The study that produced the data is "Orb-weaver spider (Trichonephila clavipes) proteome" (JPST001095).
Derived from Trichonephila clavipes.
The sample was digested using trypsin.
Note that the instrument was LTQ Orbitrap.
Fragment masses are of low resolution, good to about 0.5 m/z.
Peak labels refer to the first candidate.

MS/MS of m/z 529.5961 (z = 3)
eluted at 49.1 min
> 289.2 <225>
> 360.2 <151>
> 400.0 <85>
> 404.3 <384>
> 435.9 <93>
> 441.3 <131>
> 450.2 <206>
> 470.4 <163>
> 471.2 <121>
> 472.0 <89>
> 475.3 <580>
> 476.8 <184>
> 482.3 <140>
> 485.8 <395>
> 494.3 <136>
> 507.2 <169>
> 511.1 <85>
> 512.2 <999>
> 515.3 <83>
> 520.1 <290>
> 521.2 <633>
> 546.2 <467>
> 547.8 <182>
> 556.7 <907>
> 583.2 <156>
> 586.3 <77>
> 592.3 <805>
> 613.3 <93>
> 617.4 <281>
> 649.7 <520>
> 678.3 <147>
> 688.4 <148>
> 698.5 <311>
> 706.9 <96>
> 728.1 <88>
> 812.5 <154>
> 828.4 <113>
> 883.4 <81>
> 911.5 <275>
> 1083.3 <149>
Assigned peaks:
| m/z | ion |
|---|---|
| 289.2 | y3 |
| 404.3 | y4 |
| 475.3 | y5 |
| 546.2 | y6 |
| 617.4 | y7 |
| 688.4 | y8 |
| 441.3 | b5 |
| 613.3 | b7 |
| 828.4 | b10 |
| 450.2 | b11++ |
| 485.8 | b12++ |
| 521.2 | b13++ |
| 556.7 | b14++ |
| 592.3 | b15++ |
| 649.7 | b16++ |
| 706.9 | b18++ |
| 476.8 | b12-H2O++ |
| 512.2 | b13-H2O++ |
| 547.8 | b14-H2O++ |
| 678.3 | b17++ or y17-H2O++ |
Sequence: GRGLGGDSGAAAAAADGGR - fairly high, 90%
Mods: none
Mass error: +6.8 ppm
Bonds covered: 10 of 18
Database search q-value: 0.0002
Stretches of unproven order: G1-G5, G6-D7, S8-A10